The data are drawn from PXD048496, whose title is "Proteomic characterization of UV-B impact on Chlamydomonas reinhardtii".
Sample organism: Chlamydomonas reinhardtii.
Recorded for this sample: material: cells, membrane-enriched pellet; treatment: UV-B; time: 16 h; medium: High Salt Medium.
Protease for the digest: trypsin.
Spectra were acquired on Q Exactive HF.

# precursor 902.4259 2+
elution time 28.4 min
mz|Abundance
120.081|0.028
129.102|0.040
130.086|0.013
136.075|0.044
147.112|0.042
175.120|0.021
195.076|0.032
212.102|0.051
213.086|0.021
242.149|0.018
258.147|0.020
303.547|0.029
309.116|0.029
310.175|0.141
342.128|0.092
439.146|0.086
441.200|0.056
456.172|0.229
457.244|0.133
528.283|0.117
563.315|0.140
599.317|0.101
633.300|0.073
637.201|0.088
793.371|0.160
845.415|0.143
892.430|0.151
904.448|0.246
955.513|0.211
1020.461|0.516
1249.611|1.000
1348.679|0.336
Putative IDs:
* NPDEVTKEEYAAFYK (almost certain)
Modifications: none
Molecular formula: C82H118N18O28
Explained intensity: 74%
Cleavages seen: 10 of 14
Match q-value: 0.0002
Protein match: Histidine kinase/HSP90-like ATPase domain-containing protein (CHLRE_09g386750v5, A8J1U1)
Protein positions: 273-287
Neutral mass: 1802.837 Da
Stretches of unproven order: D3-E4, T6-K7, E8-Y10
Peak identities:
immonium F 120.081
y1-H2O+ 129.102
y1-NH3+ 130.086
immonium Y 136.075
y1+ 147.112
b2-NH3+ 195.076
b2+ 212.102
int. PD 213.086
int. KE 258.147
b3-H2O+ 309.116
y2+ 310.175
int. PDE 342.128
b4-NH3+ 439.146
int. PDEV 441.200
b4+ 456.172
y3+ 457.244
y4+ 528.283
y5+ 599.317
y14++ 845.415
y8+ 1020.461
y10+ 1249.611
y11+ 1348.679